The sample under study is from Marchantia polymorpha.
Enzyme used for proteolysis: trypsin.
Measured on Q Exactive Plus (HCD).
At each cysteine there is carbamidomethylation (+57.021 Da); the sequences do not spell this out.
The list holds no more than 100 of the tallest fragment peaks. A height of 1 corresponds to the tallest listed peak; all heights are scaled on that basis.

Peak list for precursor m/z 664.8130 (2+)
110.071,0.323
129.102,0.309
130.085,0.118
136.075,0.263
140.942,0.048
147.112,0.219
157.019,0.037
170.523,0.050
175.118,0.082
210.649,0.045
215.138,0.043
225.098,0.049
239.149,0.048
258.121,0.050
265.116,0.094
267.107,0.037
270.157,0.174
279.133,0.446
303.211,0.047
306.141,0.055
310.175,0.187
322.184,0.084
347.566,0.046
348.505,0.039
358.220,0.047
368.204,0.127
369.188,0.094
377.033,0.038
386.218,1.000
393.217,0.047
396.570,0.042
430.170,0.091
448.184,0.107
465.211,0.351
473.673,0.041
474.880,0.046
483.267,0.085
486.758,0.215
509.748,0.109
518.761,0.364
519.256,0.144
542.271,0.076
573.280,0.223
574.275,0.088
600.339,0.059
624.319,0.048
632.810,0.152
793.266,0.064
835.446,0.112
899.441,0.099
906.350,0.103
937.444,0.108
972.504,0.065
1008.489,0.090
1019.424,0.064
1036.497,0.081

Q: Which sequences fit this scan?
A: YEHSEM[Oxidation]LLYK
Match probability: 0.99

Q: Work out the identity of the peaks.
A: 110.071 -> immonium H | 129.102 -> y(1)-H2O | 130.085 -> y(1)-NH3 | 136.075 -> immonium Y | 147.112 -> y(1) | 265.116 -> a(2) | 310.175 -> y(2) | 430.170 -> b(3) | 486.758 -> y(8)-CH4SO++ | 509.748 -> y(8)-H2O++ | 518.761 -> y(8)++ | 574.275 -> y(9)-H2O++ | 632.810 -> precursor-CH4SO++ | 793.266 -> b(6) | 835.446 -> y(7)-CH4SO | 899.441 -> y(7) | 906.350 -> b(7) | 972.504 -> y(8)-CH4SO | 1019.424 -> b(8) | 1036.497 -> y(8)

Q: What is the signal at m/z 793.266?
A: At m/z 793.266: b(6), corresponding to the first 6 residues (YEHSEM), charge 1+.